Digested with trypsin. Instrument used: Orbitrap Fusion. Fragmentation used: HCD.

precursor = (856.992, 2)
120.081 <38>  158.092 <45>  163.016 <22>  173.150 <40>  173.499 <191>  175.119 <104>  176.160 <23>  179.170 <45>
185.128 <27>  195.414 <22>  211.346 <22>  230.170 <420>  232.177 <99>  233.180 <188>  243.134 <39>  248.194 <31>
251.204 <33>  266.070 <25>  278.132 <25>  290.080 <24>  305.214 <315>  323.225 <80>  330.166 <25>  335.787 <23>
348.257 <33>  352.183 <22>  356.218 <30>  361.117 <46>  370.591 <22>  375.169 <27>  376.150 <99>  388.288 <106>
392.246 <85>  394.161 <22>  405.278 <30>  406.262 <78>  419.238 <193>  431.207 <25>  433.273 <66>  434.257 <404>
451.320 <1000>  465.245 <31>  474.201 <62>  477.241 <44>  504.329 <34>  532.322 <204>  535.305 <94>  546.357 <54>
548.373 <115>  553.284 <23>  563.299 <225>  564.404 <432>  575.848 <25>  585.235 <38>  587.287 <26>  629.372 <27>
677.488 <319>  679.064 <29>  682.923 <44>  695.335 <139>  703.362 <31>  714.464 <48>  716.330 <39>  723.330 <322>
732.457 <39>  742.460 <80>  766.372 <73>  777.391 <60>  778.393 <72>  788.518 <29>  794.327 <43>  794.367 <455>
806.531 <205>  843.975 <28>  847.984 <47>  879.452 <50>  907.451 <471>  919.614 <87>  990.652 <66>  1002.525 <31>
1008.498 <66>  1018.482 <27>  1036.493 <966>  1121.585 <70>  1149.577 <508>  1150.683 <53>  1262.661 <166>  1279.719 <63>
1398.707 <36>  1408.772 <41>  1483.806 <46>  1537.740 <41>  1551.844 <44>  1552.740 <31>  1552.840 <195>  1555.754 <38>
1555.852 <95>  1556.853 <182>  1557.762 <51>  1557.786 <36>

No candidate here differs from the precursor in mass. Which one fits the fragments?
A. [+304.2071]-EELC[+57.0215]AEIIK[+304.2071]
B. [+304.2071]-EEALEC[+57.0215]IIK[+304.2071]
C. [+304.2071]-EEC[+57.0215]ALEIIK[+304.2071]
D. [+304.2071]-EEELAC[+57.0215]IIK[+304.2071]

[+304.2071]-EEC[+57.0215]ALEIIK[+304.2071], listed as C.

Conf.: 0.99
Fragment ions:
y1+ +K[+304.2071]: 451.320
y2+ +I: 564.404
y3+ +I: 677.488
y4+ +E: 806.531
y5+ +L: 919.614
y6+ +A: 990.652
y7+ +C[+57.0215]: 1150.683
y7++: 575.848
y8+ +E: 1279.719
b1+ +[+304.2071]-E: 434.257
b2+ +E: 563.299
b3+ +C[+57.0215]: 723.330
b4+ +A: 794.367
b5+ +L: 907.451
b6+ +E: 1036.493
b7+ +I: 1149.577
b8+ +I: 1262.661
y4-H2O+: 788.518
b6-H2O+: 1018.482
a1+: 406.262
a2+: 535.305
a3+: 695.335
a4+: 766.372
a5+: 879.452
a6+: 1008.498
a7+: 1121.585
precursor-H2O++: 847.984
int(AL): 185.128
int(LE): 243.134
int(EC[+57.0215]): 290.080
int(LEI): 356.218
int(EC[+57.0215]A): 361.117
int(EC[+57.0215]AL): 474.201
intact tag: 305.214